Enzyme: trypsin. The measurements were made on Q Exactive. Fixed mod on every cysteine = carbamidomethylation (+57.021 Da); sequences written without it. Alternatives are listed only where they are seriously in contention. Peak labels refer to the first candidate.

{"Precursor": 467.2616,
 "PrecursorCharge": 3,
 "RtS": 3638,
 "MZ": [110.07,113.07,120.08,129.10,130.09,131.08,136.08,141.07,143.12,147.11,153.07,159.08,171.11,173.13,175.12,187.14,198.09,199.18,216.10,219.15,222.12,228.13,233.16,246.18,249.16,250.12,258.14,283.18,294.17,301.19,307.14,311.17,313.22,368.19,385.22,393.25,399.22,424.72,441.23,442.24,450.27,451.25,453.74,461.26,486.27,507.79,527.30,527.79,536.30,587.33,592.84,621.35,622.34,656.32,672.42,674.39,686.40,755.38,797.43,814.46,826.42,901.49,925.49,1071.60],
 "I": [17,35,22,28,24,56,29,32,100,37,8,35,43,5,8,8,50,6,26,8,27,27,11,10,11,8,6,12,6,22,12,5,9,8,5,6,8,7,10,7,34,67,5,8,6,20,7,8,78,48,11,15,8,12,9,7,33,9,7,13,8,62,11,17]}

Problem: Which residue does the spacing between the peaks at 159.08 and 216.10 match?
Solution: A gap of 57.02 fits glycine (G), residue mass 57.02.

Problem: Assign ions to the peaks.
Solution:
* 110.07 = immonium H
* 120.08 = immonium F
* 129.10 = y1-H2O
* 130.09 = y1-NH3
* 131.08 = a2
* 141.07 = b2-H2O
* 143.12 = GL-CO internal
* 147.11 = y1
* 159.08 = b2
* 171.11 = GL internal
* 198.09 = b3-H2O
* 216.10 = b3
* 228.13 = QV internal
* 246.18 = y2
* 258.14 = GLS internal
* 294.17 = y5^2+
* 311.17 = b4-H2O
* 368.19 = b5-H2O
* 393.25 = y3
* 399.22 = y7-NH3^2+
* 441.23 = VHGF internal
* 442.24 = y8-H2O^2+
* 450.27 = y4
* 451.25 = y8^2+
* 461.26 = parent-H2O^3+
* 507.79 = y9^2+
* 527.30 = y10-H2O^2+
* 527.79 = y10-NH3^2+
* 536.30 = y10^2+
* 587.33 = y5
* 592.84 = y11^2+
* 621.35 = y12^2+
* 686.40 = y6
* 797.43 = y7-NH3
* 814.46 = y7
* 901.49 = y8
* 1071.60 = y10

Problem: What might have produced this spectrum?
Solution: GTGLGLSQVHGFVK (prob. 99%)

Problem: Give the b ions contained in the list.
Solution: b2 and b3.

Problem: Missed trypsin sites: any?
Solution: No, none.